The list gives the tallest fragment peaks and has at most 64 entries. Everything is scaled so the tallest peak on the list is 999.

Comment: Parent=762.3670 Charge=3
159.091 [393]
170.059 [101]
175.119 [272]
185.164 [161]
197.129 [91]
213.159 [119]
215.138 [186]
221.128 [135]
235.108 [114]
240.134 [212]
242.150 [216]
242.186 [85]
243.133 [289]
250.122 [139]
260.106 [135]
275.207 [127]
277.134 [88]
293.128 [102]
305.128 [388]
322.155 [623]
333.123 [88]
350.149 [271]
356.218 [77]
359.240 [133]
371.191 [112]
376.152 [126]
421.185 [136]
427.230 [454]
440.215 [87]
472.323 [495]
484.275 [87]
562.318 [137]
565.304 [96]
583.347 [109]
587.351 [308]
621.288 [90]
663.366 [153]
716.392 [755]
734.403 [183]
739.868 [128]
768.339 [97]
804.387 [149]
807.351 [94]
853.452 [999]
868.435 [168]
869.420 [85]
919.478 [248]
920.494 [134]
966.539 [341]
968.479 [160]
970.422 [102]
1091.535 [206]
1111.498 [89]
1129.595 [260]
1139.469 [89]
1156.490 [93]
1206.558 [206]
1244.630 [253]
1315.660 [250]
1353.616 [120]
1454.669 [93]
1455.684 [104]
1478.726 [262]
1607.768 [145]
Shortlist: {"WYAEKEYADYLHEDLAIR": "high, 99%"}
Mods: none; Chemical formula: C106H149N25O32; Calculated monoisotopic mass: 2284.0800 Da; Precursor mass error: -0.4 ppm; Cleavages seen: 15 of 17; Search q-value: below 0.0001; Precursor neutral mass: 2284.079 Da; Order taken from the database: W1-Y2, A16-I17
Fragment matches: 853.452 is y(7), 716.392 is y(6), 322.155 is a(2), 472.323 is y(4), 427.230 is y(7)²⁺, 159.091 is immonium W, 966.539 is y(8), 587.351 is y(5), 175.119 is y(1), 350.149 is b(2), 1478.726 is y(12), 1129.595 is y(9), 1244.630 is y(10), 1315.660 is y(11), 868.435 is y(14)²⁺, 968.479 is y(16)²⁺, 804.387 is y(13)²⁺, 1607.768 is y(13), 421.185 is b(3), 359.240 is y(3), 739.868 is y(12)²⁺, 235.108 is internal YA, 970.422 is b(7), 565.304 is y(9)²⁺, 1156.490 is b(9), 1139.469 is b(9)-NH3

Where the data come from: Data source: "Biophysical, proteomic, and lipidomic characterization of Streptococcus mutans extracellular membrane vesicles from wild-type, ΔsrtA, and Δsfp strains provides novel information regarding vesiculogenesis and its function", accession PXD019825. Sample from Streptococcus mutans serotype C. The sample: material: cytoplasmic membrane; medium: Terleckyj defined medium; genotype: srtA deletion. The sample was digested using trypsin. Instrument used: Q Exactive HF.